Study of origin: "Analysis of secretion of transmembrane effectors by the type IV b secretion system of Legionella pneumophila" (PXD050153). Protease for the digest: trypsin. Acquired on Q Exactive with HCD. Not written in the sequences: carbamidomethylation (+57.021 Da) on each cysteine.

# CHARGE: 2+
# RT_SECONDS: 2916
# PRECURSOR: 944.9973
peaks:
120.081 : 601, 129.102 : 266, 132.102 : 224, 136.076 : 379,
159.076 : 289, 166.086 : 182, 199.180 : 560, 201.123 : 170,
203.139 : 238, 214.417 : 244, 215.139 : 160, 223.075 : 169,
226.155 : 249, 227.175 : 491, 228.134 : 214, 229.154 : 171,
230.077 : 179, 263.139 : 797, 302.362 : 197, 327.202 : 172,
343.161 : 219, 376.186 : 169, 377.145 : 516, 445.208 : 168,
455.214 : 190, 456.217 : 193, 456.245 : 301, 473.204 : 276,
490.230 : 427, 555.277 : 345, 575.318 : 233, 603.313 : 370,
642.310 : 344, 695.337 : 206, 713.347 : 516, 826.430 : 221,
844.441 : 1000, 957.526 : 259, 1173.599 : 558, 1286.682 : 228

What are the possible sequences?
1. LLNDFISELPKEEASAL | very high

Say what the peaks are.
844.441 is y8 | 120.081 is F immonium | 199.180 is a2 | 1173.599 is y11 | 377.145 is NDF internal | 227.175 is b2 | 490.230 is LNDF internal | 603.313 is b5 | 555.277 is PKEEA internal | 642.310 is PKEEAS internal | 456.245 is b4 | 957.526 is y9 | 203.139 is y2 | 575.318 is a5 | 1286.682 is y12 | 132.102 is y1 | 826.430 is y8-H2O | 343.161 is LND internal | 376.186 is DFI internal

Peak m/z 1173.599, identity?
Peak m/z 1173.599 -> y11: the last 11 residues (SELPKEEASAL), charge 1+.